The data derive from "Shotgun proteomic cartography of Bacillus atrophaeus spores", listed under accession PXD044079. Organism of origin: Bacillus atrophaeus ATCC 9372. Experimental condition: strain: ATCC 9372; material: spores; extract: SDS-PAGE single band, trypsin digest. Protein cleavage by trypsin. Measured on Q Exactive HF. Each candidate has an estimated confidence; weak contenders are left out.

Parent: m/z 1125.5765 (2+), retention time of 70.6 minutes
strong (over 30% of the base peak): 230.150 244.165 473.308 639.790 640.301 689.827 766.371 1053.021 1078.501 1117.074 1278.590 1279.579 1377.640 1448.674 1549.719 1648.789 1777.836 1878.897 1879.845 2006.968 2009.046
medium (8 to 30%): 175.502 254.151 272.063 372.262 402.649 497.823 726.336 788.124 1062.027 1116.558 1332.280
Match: VLDRFSEAC[+57.0215]AEVATVETKPK
Match confidence: 90%
PTMs: carbamidomethylation on C9
Mass error: +1.0 ppm
Matched intensity: 68%
Organism: Bacillus atrophaeus
Peak assignments:
* 230.150 = int TK
* 244.165 = y2
* 372.262 = y3
* 473.308 = y4
* 639.790 = b11^2+
* 766.371 = b14-H2O^2+
* 1078.501 = b9
* 1116.558 = parent-H2O^2+
* 1117.074 = parent-NH3^2+
* 1278.590 = b11
* 1377.640 = b12
* 1448.674 = b13
* 1549.719 = b14
* 1648.789 = b15
* 1777.836 = b16
* 1878.897 = b17
* 2006.968 = b18